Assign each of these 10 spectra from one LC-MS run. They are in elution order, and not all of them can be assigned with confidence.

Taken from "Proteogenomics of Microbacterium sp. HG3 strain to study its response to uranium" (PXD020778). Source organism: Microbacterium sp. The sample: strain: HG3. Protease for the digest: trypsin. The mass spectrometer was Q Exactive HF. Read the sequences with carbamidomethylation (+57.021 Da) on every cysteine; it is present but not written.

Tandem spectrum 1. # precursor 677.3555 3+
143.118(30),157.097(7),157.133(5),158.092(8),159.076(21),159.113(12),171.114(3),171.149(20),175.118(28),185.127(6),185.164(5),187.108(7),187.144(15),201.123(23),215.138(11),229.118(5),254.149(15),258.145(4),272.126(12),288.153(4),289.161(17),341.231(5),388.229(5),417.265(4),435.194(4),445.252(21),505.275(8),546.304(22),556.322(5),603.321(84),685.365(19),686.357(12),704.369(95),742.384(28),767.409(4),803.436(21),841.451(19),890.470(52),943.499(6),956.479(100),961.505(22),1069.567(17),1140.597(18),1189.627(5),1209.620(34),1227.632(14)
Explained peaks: 175.118 -> y(1); 289.161 -> y(3); 388.229 -> y(4); 445.252 -> y(5); 546.304 -> y(6); 603.321 -> y(7); 704.369 -> y(8); 803.436 -> y(9); 890.470 -> y(10); 961.505 -> y(11); 1189.627 -> y(13); 341.231 -> b(3); 556.322 -> b(5); 685.365 -> b(6); 742.384 -> b(7); 841.451 -> b(8); 956.479 -> b(9); 1069.567 -> b(10); 1140.597 -> b(11); 1227.632 -> b(12); 158.092 -> y(1)-NH3; 686.357 -> y(8)-H2O; 943.499 -> y(11)-H2O; 1209.620 -> b(12)-H2O; 157.097 -> internal GV; 157.133 -> internal LA-CO; 159.076 -> internal AS; 159.113 -> internal SV-CO; 185.127 -> internal LA; 187.108 -> internal SV; 201.123 -> internal VT; 229.118 -> internal DL; 258.145 -> internal ASV; 272.126 -> internal GVD
First choice: RLASQQ(deam)GVDLASVTGTGVGGR (90%); or RLASQ(deam)QGVDLASVTGTGVGGR (5%)
The site of the modification is ambiguous.
PTMs: deamidation on Q6 | Intensity explained: 86% | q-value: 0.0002

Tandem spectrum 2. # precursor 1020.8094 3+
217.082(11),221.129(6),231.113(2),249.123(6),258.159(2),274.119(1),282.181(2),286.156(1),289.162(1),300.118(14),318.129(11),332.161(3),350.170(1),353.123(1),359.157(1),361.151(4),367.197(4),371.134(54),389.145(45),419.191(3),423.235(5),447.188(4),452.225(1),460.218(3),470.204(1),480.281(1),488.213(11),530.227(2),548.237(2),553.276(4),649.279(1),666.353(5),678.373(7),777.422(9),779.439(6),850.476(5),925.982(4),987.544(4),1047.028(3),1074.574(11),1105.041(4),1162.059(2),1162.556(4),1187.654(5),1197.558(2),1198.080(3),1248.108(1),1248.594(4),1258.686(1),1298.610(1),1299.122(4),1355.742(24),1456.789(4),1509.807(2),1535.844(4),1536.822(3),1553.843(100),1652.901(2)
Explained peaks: 423.235 -> y(3); 925.982 -> y(16)^2; 1047.028 -> y(18)^2; 1162.059 -> y(20)^2; 1197.558 -> y(21)^2; 1248.108 -> y(22)^2; 1298.610 -> y(23)^2; 217.082 -> b(2); 318.129 -> b(3); 258.159 -> y(2)-H2O; 300.118 -> b(3)-H2O; 447.188 -> b(4)-H2O; 548.237 -> b(5)-H2O; 649.279 -> b(6)-H2O; 1162.556 -> y(20)^2 13C
First choice: SETFTTADDNQPSVAIQVFQ(deam)GERDFTR (40%); or SETFTTADDNQPSVAIQ(deam)VFQGERDFTR (35%)
The site of the modification is ambiguous.

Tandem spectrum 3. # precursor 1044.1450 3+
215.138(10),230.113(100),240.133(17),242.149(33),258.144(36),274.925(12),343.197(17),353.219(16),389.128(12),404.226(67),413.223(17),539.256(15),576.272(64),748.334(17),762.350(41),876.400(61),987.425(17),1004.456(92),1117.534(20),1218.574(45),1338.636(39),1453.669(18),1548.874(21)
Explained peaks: 404.226 -> y(4); 576.272 -> y(6); 762.350 -> y(7); 876.400 -> y(8); 1004.456 -> y(9); 1117.534 -> y(10); 1218.574 -> y(11); 258.144 -> b(3); 987.425 -> y(9)-NH3; 240.133 -> b(3)-H2O; 353.219 -> b(4)-H2O; 215.138 -> internal TI; 230.113 -> internal GTA; 242.149 -> internal IQ; 343.197 -> internal TIQ; 389.128 -> internal TDGD
First choice: GVTIQNFGDGSGNYTDGDLTIQNWGDGTAR picked at isotope +1 (80%)

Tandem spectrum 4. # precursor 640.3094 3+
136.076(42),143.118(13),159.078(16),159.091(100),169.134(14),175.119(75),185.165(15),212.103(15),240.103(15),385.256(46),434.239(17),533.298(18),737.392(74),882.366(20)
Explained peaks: 175.119 -> y(1); 434.239 -> y(4); 533.298 -> y(5); 737.392 -> y(7); 212.103 -> b(2); 882.366 -> b(9); 159.078 -> internal AS; 159.091 -> immonium W
First choice: NPDAGPSQDWLGFVASTR picked at isotope +1 (90%)
PTMs: none | Intensity explained: 70% | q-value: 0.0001

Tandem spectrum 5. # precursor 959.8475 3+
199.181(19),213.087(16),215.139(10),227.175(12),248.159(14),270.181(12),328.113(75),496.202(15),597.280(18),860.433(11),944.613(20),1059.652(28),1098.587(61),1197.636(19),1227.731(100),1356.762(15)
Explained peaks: 248.159 -> y(2); 944.613 -> y(9); 1059.652 -> y(10); 1227.731 -> y(12); 1356.762 -> y(13); 270.181 -> b(3); 597.280 -> b(6); 199.181 -> internal II-CO; 213.087 -> internal PD; 215.139 -> internal LT; 227.175 -> internal II; 328.113 -> internal PDD; 496.202 -> internal PDDPA
First choice: VGLPDDPATQM(ox)GPIIEPAN(deam)GKLLTALTK (90%)
PTMs: oxidation on M11 and deamidation on N19 | Intensity explained: 80% | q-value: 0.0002

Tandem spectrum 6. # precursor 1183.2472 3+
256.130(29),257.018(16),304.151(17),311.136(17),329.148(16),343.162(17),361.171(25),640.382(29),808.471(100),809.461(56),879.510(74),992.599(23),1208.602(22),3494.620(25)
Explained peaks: 640.382 -> y(6); 808.471 -> y(8); 879.510 -> y(9); 992.599 -> y(10); 256.130 -> internal TGP; 361.171 -> internal ATST
First choice: LVALFDDGFGEGTEETGPDGDATSTAIAPAPGLPTR picked at isotope +2 (60%)

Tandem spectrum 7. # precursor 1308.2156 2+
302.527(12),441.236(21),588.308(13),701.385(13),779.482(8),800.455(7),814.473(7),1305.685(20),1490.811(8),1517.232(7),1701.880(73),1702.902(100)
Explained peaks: 779.482 -> y(7); 1305.685 -> y(12); 1701.880 -> y(16); 800.455 -> b(7); 701.385 -> y(13)-NH3^2; 1702.902 -> b(16)-H2O; 441.236 -> internal PTLE
First choice: LVPTLEFIPDALPENADHIGALLR picked at isotope +1 (60%)

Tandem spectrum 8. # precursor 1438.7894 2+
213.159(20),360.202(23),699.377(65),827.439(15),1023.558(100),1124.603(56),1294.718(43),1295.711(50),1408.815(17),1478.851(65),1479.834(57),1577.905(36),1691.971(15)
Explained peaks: 360.202 -> y(4); 699.377 -> y(7); 827.439 -> y(9); 1023.558 -> y(11); 1124.603 -> y(12); 1294.718 -> y(14); 1478.851 -> y(16); 1577.905 -> y(17); 213.159 -> b(2); 1295.711 -> y(14) 13C
First choice: IVVLDSPQM(ox)DALVALGITPVGAPEIGAGR picked at isotope +1 (90%)
PTMs: oxidation on M9 | Intensity explained: 84% | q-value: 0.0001

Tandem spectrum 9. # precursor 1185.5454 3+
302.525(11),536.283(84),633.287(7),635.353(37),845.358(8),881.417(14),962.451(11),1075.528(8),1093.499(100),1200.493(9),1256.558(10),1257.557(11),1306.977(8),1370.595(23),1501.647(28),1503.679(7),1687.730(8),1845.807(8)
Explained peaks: 536.283 -> y(4); 635.353 -> y(5); 881.417 -> y(7); 1093.499 -> y(9); 1256.558 -> y(10); 1370.595 -> y(11); 1501.647 -> y(12); 1687.730 -> y(14); 1845.807 -> y(16); 962.451 -> b(8); 1075.528 -> b(9); 845.358 -> b(7)-H2O; 1257.557 -> y(10) 13C
First choice: TLDFEQEVLSVGDFQGTSVMNYPDMDVPYTR picked at isotope +1 (90%)
PTMs: none | Intensity explained: 89% | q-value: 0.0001

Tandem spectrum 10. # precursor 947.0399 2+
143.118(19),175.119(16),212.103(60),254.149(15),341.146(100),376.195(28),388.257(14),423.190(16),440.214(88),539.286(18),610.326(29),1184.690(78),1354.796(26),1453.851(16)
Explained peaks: 388.257 -> y(3); 1184.690 -> y(11); 1354.796 -> y(13); 1453.851 -> y(14); 212.103 -> b(2); 341.146 -> b(3); 440.214 -> b(4); 539.286 -> b(5); 610.326 -> b(6); 423.190 -> b(4)-NH3
First choice: PNEVVAVGDLVEALVLQK (90%)
PTMs: none | Intensity explained: 85% | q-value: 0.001